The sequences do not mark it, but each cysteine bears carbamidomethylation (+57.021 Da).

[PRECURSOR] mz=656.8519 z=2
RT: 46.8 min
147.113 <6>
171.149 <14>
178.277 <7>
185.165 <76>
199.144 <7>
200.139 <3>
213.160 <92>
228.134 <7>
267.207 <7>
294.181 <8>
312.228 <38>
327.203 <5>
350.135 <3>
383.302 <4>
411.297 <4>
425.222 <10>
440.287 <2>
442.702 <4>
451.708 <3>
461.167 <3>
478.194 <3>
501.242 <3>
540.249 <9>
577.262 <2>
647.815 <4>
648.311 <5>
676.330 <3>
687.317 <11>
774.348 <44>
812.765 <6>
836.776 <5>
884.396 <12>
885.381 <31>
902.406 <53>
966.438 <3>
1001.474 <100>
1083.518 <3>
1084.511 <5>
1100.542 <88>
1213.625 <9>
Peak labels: 147.113 [y1], 171.149 [int VV-CO], 185.165 [a2], 199.144 [int VV], 200.139 [int VQ-CO], 213.160 [b2], 228.134 [int VQ], 294.181 [y2], 312.228 [b3], 327.203 [int VVQ], 350.135 [int SFD], 383.302 [a4], 411.297 [b4], 425.222 [y3], 440.287 [int LVVQ], 442.702 [y7-H2O^2], 451.708 [y7^2], 478.194 [int QSFD], 501.242 [y8^2], 540.249 [y4], 687.317 [y5], 774.348 [y6], 884.396 [y7-H2O], 885.381 [y7-NH3], 902.406 [y7], 1001.474 [y8], 1083.518 [y9-NH3], 1100.542 [y9], 1213.625 [y10]
ID: VLVVQSFDMFK [0.99]
Formula: C62H97N13O16S
Precursor neutral mass: 1311.689 Da

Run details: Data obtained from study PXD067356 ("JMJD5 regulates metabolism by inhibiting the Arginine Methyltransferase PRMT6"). Organisms in this study: Homo sapiens and Mus musculus. Experimental condition: genotype: JMJD5 catalytically dead mutant. Enzymatic digestion was performed using trypsin. The mass spectrometer used was Orbitrap Fusion Lumos, with HCD as the fragmentation method.